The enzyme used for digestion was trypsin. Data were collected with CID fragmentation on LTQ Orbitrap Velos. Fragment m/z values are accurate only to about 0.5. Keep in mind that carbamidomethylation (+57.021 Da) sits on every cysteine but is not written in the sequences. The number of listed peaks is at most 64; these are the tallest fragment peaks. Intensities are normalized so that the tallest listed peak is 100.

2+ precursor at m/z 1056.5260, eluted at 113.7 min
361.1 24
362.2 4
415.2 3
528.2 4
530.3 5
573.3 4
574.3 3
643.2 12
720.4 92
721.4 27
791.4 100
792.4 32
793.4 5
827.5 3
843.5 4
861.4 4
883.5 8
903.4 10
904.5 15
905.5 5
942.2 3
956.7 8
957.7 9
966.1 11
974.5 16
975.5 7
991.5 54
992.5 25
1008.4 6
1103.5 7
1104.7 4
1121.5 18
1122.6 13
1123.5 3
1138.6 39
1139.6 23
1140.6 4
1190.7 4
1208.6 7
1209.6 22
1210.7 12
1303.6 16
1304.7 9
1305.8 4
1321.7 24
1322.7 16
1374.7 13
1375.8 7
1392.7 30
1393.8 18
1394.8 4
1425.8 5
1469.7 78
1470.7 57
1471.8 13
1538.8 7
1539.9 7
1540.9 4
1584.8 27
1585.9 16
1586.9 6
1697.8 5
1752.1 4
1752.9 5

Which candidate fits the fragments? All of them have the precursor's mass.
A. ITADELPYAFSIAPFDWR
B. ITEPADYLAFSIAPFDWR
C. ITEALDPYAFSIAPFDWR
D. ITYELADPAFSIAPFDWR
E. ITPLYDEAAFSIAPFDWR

Chosen: C (ITEALDPYAFSIAPFDWR). Per candidate, the matched b and y ions number 18 for A, 15 for B, 20 for C, 14 for D and 14 for E.

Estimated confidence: 99%
Annotation:
m/z 361.1: y2
m/z 362.2: y2 isotope
m/z 415.2: b4
m/z 528.2: b5
m/z 643.2: b6
m/z 720.4: y5
m/z 721.4: y5 isotope
m/z 791.4: y6
m/z 792.4: y6 isotope
m/z 903.4: b8
m/z 904.5: y7
m/z 905.5: y7 isotope
m/z 974.5: b9
m/z 975.5: b9 isotope
m/z 991.5: y8
m/z 992.5: y8 isotope
m/z 1103.5: b10-H2O
m/z 1104.7: b10-H2O isotope
m/z 1121.5: b10
m/z 1122.6: b10 isotope
m/z 1138.6: y9
m/z 1139.6: y9 isotope
m/z 1190.7: b11-H2O
m/z 1208.6: b11
m/z 1209.6: y10
m/z 1210.7: y10 isotope
m/z 1303.6: b12-H2O
m/z 1304.7: b12-H2O isotope
m/z 1321.7: b12
m/z 1322.7: b12 isotope
m/z 1374.7: b13-H2O
m/z 1375.8: b13-H2O isotope
m/z 1392.7: b13
m/z 1393.8: b13 isotope
m/z 1469.7: y12
m/z 1470.7: y12 isotope
m/z 1584.8: y13
m/z 1585.9: y13 isotope
m/z 1697.8: y14